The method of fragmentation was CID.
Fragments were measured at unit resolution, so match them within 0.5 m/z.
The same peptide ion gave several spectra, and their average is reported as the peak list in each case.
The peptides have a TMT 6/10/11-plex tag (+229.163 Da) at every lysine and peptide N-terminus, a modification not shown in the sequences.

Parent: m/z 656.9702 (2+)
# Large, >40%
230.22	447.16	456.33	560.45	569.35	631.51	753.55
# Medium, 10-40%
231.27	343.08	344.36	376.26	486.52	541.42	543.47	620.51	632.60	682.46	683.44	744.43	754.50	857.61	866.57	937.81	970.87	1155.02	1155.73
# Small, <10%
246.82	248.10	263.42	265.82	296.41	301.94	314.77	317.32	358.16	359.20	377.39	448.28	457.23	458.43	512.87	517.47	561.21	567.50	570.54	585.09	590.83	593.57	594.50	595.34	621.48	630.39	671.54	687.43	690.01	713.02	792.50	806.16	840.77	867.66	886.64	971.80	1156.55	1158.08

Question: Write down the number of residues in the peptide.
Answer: Its length is 8 residues.

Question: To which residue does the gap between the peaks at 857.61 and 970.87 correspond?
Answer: Delta = 113.26; match: leucine or isoleucine (L/I) (residue mass 113.08).

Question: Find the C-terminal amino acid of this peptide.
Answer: The residue is lysine (K).

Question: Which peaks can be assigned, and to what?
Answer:
376.26: y(1) +K
447.16: y(2) +A
560.45: y(3) +L
631.51: y(4) +A
744.43: y(5) +L
857.61: y(6) +L
970.87: y(7) +L
343.08: b(1) +I
456.33: b(2) +L
569.35: b(3) +L
682.46: b(4) +L
753.55: b(5) +A
866.57: b(6) +L
937.81: b(7) +A
358.16: y(1)-H2O
359.20: y(1)-NH3
543.47: y(3)-NH3
541.42: a(3)
377.39: y(1) 13C
448.28: y(2) 13C
457.23: b(2) 13C
570.54: b(3) 13C
632.60: y(4) 13C
754.50: b(5) 13C
867.66: b(6) 13C
971.80: y(7) 13C

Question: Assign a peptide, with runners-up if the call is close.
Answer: ILLLALAK
Estimated confidence: 99%

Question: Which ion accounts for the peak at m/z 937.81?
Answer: The identity of the m/z 937.81 peak is b(7): the first 7 residues (ILLLALA), charge 1+.